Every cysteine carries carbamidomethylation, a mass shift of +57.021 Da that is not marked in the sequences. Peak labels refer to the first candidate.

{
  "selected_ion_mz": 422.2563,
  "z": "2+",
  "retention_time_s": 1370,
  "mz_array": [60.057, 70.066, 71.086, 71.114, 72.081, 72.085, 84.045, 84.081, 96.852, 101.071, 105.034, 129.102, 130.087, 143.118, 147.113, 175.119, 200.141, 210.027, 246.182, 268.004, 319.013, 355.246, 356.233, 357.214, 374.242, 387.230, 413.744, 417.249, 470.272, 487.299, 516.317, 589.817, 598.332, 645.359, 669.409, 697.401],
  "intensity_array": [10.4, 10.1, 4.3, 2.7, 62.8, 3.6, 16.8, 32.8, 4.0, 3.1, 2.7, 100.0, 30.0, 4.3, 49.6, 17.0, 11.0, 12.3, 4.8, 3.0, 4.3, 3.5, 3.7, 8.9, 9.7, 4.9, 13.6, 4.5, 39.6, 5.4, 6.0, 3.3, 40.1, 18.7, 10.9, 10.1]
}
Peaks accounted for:
ion	m/z
y1 +K	147.113
y2 +V	246.182
y3 +Q	374.242
b3 +RVV	355.246
b4 +D	470.272
b5 +Q	598.332
b6 +V	697.401
y1-H2O	129.102
y1-NH3	130.087
y3-H2O	356.233
y3-NH3	357.214
a6	669.409
precursor-NH3++	413.744
imm V	72.081
imm Q-NH3	84.045
imm K-NH3	84.081
imm Q	101.071
Proposed peptide: RVVDQVK
Confidence in the match: secure, 98%
Also possible: nothing close
Modifications: none
Calculated mass: 842.4974 Da
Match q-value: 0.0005
Source protein: 4-hydroxy-tetrahydrodipicolinate synthase (dapA, Q9I4W3)
Position in protein: 62-68
Observed mass: 842.498 Da
Stretches of unproven order: R1-V3

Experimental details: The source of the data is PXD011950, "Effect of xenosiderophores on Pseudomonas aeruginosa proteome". The analysed material came from Pseudomonas aeruginosa PAO1. Cells lysed by sonication; protein precipitated with ammonium acetate in methanol, reduced, alkylated and digested with trypsin; nanoLC-MS/MS on an EASY-nLC 1000 with a Q Exactive Plus, label-free shotgun proteomics. The sample: strain: PAO1; material: cell lysate; medium: iron-starvation medium. Digestion of the proteins employed trypsin.